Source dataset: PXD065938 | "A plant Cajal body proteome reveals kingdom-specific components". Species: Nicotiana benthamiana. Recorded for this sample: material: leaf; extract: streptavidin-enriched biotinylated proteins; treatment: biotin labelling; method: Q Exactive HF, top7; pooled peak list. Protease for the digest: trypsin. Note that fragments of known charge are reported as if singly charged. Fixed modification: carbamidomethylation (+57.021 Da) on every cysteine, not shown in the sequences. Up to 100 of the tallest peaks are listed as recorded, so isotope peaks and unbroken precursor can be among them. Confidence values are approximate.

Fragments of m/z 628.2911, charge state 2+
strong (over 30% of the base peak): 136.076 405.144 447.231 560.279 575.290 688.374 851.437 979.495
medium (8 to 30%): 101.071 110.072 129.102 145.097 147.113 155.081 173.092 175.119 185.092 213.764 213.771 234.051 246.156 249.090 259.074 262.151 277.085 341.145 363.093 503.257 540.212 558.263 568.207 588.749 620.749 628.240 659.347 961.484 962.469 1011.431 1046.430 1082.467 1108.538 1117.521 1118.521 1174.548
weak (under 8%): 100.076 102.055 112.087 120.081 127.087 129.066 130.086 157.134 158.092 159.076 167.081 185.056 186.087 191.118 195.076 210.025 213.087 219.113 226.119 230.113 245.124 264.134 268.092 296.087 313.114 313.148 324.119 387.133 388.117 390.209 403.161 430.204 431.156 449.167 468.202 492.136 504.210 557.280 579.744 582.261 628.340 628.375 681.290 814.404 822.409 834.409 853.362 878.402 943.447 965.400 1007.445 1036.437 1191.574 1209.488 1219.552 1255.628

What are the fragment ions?
y1 175.119, y2 262.151, y3 390.209, y4 447.231, y5 575.290, y6 688.374, y7 851.437, y8 979.495, y9 1108.538, b2 277.085, b3 405.144, b4 568.207, b5 681.290, y1-NH3 158.092, y2-NH3 245.124, y4-NH3 430.204, y5-H2O 557.280, y5-NH3 558.263, y7-NH3 834.409, y8-H2O 961.484, y8-NH3 962.469, b2-CH4SO 213.087, b2-H2O 259.074, b3-CH4SO 341.145, b3-H2O 387.133, b3-NH3 388.117, b4-CH4SO 504.210, a2 249.090, a4 540.212, int QG 186.087, imm(Q) 101.071, imm(E) 102.055, imm(R-NH3) 112.087, imm(Y) 136.076

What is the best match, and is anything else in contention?
M[Oxidation]EQYIQGQSR
Posterior probability: 99%

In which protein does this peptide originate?
Exocyst complex component SEC3A (LOC104241423, A0A1U7XRF8, Nicotiana sylvestris), residues 689 to 698 (other genes whose proteins hold it: 5).